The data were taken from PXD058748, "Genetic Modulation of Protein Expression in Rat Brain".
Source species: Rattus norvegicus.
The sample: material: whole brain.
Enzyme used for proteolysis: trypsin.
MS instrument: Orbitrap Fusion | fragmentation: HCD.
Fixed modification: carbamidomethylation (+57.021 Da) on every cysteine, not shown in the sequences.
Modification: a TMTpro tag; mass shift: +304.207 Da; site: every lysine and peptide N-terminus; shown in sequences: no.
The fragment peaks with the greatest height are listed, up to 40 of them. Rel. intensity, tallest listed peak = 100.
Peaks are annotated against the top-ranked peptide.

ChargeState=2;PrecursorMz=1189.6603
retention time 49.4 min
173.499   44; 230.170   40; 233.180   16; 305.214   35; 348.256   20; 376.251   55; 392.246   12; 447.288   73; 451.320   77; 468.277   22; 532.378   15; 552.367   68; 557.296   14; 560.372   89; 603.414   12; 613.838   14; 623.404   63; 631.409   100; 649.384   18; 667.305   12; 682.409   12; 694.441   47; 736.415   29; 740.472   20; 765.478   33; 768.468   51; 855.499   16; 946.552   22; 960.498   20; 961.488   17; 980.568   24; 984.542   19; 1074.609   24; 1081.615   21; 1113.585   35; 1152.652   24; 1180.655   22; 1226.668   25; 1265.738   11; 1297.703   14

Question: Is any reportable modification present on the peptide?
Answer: Nope.

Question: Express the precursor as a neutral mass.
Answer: 2377.306 Da. Working: subtract the proton mass 1.00728 from the m/z, then multiply by 2.

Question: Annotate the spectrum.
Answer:
y(1)	451.320
y(2)	552.367
y(3)	623.404
y(4)	694.441
y(5)	765.478
y(7)	980.568
y(8)	1081.615
y(9)	1152.652
y(10)	1265.738
b(1)	376.251
b(2)	447.288
b(3)	560.372
b(4)	631.409
b(5)	768.468
b(6)	855.499
b(7)	984.542
b(8)	1113.585
b(9)	1226.668
b(9)^2+	613.838
b(10)	1297.703
a(1)	348.256
a(3)	532.378
a(4)	603.414
a(5)	740.472
precursor-H2O^2+	1180.655
cleaved tag	305.214

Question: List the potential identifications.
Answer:
1. AALAHSEEIATSQAAATK: near certain, 99%

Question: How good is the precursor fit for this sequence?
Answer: The error is -1.6 ppm relative to the theoretical m/z of 1189.6622.

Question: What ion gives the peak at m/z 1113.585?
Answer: The annotation at m/z 1113.585 is b(8), which stands for the first 8 residues (AALAHSEE), charge 1+.

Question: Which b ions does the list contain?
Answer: b1, b2, b3, b4, b5, b6, b7, b8, b9 and b10.